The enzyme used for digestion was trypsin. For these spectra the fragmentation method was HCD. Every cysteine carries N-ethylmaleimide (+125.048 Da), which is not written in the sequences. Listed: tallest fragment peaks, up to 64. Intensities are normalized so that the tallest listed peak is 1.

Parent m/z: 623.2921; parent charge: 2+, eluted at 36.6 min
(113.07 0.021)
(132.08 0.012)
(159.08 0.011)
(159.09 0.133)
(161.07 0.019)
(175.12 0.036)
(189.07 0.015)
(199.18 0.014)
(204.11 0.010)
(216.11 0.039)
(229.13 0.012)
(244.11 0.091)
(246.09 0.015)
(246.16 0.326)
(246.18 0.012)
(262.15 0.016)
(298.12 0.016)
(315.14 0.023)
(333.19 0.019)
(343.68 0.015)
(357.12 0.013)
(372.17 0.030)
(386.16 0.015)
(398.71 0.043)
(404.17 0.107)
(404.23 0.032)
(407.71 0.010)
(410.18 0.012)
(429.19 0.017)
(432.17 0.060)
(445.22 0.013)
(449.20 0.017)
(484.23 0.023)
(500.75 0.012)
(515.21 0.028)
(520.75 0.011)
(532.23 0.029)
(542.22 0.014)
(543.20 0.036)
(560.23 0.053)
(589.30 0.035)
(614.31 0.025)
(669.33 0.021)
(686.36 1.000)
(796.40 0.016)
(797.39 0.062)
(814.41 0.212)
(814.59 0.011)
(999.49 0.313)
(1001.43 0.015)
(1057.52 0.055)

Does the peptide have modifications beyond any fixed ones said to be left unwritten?
Negative.

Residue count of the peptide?
It contains 12 residues.

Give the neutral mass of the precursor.
A neutral mass of 1244.570 Da follows from (m/z − 1.00728) × 2.

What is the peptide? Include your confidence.
GMGWQPGQAASR
How sure: 0.99

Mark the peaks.
m/z 686.36: y7
m/z 814.41: y8
m/z 159.09: imm W
m/z 404.17: a4
m/z 244.11: int GW
m/z 797.39: y8-NH3
m/z 432.17: b4
m/z 1057.52: y10
m/z 560.23: b5
m/z 398.71: y8-H2O(2+)
m/z 216.11: int GW-CO
m/z 175.12: y1
m/z 543.20: b5-NH3
m/z 589.30: y6
m/z 404.23: y4
m/z 372.17: int GWQ
m/z 532.23: a5
m/z 315.14: int WQ
m/z 669.33: y7-NH3
m/z 333.19: y3
m/z 161.07: a2
m/z 262.15: y2
m/z 796.40: y8-H2O
m/z 343.68: y7(2+)
m/z 189.07: b2
m/z 246.09: b3
m/z 542.22: b5-H2O
m/z 500.75: y9(2+)
m/z 520.75: y10-NH3(2+)
m/z 159.08: int AS
m/z 407.71: y8(2+)